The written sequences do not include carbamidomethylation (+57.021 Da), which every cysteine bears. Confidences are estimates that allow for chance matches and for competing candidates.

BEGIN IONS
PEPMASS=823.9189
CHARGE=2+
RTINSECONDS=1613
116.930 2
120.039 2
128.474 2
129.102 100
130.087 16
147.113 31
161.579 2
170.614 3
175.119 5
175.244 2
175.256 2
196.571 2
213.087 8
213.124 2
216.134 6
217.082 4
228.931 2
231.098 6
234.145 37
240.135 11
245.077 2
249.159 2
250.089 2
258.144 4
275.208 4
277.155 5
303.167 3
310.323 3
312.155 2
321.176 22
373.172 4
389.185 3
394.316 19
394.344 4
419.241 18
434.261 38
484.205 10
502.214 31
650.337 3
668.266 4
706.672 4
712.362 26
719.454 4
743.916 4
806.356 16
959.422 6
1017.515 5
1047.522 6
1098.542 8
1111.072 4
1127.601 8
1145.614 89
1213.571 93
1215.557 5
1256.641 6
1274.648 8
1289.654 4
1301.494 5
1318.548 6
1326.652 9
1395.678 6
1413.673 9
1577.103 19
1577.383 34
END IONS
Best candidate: DEKEPLRETDLSSK (99%)
Elemental formula: C68H115N19O28; Explained intensity: 73%; Order taken from the database: D1-E2, P5-E8
Fragment ions:
mz,ion
147.11,y1
234.15,y2
321.18,y3
434.26,y4
650.34,y6
1145.61,y10
1274.65,y11
245.08,b2
373.17,b3
502.21,b4
1098.54,b9
1213.57,b10
1326.65,b11
1413.67,b12
129.10,y1-18
130.09,y1-17
216.13,y2-18
303.17,y3-18
1127.60,y10-18
1256.64,y11-18
484.21,b4-18
1395.68,b12-18
217.08,a2
213.09,internal ET-18
231.10,internal ET
240.14,internal EK-18
258.14,internal EK
712.36,internal PLRETD

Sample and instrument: The sample was prepared from Schistosoma mansoni. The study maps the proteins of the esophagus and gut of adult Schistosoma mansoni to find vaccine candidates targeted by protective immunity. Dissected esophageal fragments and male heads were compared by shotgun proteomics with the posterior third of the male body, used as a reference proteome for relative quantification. Sample details: material: esophageal fragment; time: adult, 45 days after mouse infection. Protease for the digest: trypsin.